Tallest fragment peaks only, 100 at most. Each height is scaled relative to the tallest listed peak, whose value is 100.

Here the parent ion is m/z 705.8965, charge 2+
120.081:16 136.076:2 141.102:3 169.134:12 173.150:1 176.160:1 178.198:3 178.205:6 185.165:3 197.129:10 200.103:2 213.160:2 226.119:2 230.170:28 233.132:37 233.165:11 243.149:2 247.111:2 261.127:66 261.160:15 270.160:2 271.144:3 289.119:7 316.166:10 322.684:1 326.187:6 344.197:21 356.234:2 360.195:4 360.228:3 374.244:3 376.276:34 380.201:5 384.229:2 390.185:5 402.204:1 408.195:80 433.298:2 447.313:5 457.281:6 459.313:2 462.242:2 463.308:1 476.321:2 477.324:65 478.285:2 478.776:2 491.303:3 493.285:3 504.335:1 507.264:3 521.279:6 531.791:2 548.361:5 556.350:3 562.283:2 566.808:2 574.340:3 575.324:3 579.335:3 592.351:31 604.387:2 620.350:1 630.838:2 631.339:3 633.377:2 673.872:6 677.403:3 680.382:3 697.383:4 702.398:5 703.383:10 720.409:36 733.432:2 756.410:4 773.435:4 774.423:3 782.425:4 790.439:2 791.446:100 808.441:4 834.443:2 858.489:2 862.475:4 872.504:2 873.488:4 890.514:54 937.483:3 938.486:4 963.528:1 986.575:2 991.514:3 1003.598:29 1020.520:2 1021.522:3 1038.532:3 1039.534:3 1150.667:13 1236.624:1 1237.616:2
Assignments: 376.28 -> y1, 477.32 -> y2, 592.35 -> y3, 720.41 -> y4, 791.45 -> y5, 890.51 -> y6, 1003.60 -> y7, 1150.67 -> y8, 261.13 -> b2, 408.20 -> b3, 521.28 -> b4, 620.35 -> b5, 459.31 -> y2-H2O, 574.34 -> y3-H2O, 575.32 -> y3-NH3, 702.40 -> y4-H2O, 703.38 -> y4-NH3, 773.44 -> y5-H2O, 774.42 -> y5-NH3, 872.50 -> y6-H2O, 873.49 -> y6-NH3, 986.58 -> y7-NH3, 197.13 -> b2-CH4SO, 344.20 -> b3-CH4SO, 390.19 -> b3-H2O, 457.28 -> b4-CH4SO, 556.35 -> b5-CH4SO, 233.13 -> a2, 380.20 -> a3, 493.29 -> a4, 697.38 -> prec-NH3 2+, 185.17 -> int(LV-CO), 200.10 -> int(AQ), 213.16 -> int(LV), 233.17 -> int(LF-CO), 261.16 -> int(LF), 360.23 -> int(FLV), 374.24 -> int(LFL), 120.08 -> immonium F, 230.17 -> whole tag
Putative peptide: M[Oxidation]LFLVAQDTK[TMT6plex] (0.99)
Modified residues: oxidation on M1 and a TMT 6/10/11-plex tag on K10 | Formula: C61[13C]4H108N13[15N]O18S | Calculated mass: 1409.7791 Da | Precursor mass error: -0.5 ppm | Backbone bonds with an ion: 8 of 9 | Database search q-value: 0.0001 | Precursor neutral mass: 1409.778 Da

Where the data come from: This sample is of Mus musculus origin. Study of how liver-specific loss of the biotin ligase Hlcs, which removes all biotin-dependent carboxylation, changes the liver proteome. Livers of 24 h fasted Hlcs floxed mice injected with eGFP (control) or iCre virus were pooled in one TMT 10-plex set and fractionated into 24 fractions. The sample: run type: fraction series; material: liver; genotype: Hlcs floxed; time: 24 h fasted; tmt mix: eGFP-injected control and iCre-injected Hlcs liver knockout; fraction: 1. The peptides come from proteins digested with trypsin. The mass spectrometer used was Orbitrap Fusion Lumos, with HCD as the fragmentation method.